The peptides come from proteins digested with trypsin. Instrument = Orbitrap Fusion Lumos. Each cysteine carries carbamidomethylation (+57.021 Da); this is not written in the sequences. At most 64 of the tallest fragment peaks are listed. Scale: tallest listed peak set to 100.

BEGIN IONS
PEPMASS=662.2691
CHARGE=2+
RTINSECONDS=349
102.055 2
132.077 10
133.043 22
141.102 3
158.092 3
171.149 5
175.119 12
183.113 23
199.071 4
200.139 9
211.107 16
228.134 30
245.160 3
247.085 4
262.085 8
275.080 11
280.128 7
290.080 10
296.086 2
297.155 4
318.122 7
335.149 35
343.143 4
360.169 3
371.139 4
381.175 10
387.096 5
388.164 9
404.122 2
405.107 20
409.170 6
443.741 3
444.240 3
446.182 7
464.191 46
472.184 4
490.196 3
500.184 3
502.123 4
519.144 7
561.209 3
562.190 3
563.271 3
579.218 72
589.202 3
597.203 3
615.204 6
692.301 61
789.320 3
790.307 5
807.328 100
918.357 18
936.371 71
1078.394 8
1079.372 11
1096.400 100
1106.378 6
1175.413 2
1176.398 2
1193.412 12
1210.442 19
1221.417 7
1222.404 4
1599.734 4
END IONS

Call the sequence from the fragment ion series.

The neutral mass is 1322.524 Da for the 2+ precursor at m/z 662.2691.

Beginning at water plus a proton (19.018), read the y ions from the C-terminus:
y1 175.119: +156.101 = R
y2 335.149: +160.030 = C(+57.02)
y3 464.191: +129.042 = E
y4 579.218: +115.027 = D
y5 692.301: +113.083 = L/I
y6 807.328: +115.027 = D
y7 936.371: +129.043 = E
y8 1096.400: +160.029 = C(+57.02)
y9 1210.442: +114.042 = N
Last y ion to whole peptide (MH+): 113.09 = L/I

For the b series, read from the N-terminus and start from a proton (1.007):
b2 228.134: +227.127 = a gap that could be A + R, or L/I + N, or Q + V
b3 388.164: +160.030 = C(+57.02)

The match is LNCEDIDECR (calculated mass 1322.523 Da). The steps do not tell L from I, so the letters chosen there are not shown by the ladders.

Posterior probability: 99%
Labelled peaks: 1096.40 (y8) | 807.33 (y6) | 579.22 (y4) | 936.37 (y7) | 692.30 (y5) | 464.19 (y3) | 335.15 (y2) | 228.13 (b2) | 133.04 (C(cam) immonium) | 405.11 (internal CED) | 1210.44 (y9) | 918.36 (y7-H2O) | 211.11 (b2-NH3) | 175.12 (y1) | 1193.41 (y9-NH3) | 1079.37 (y8-NH3) | 275.08 (internal NC) | 290.08 (internal CE) | 200.14 (a2) | 388.16 (b3) | 1078.39 (y8-H2O) | 262.09 (internal CE-CO) | 318.12 (y2-NH3) | 446.18 (y3-H2O) | 615.20 (b5-NH3) | 790.31 (y6-NH3) | 387.10 (internal CED-H2O) | 371.14 (b3-NH3) | 247.09 (internal NC-CO) | 360.17 (a3) | 562.19 (y4-NH3) | 789.32 (y6-H2O) | 158.09 (y1-NH3) | 500.18 (b4-NH3) | 561.21 (y4-H2O) | 404.12 (internal NCE) | 102.06 (E immonium)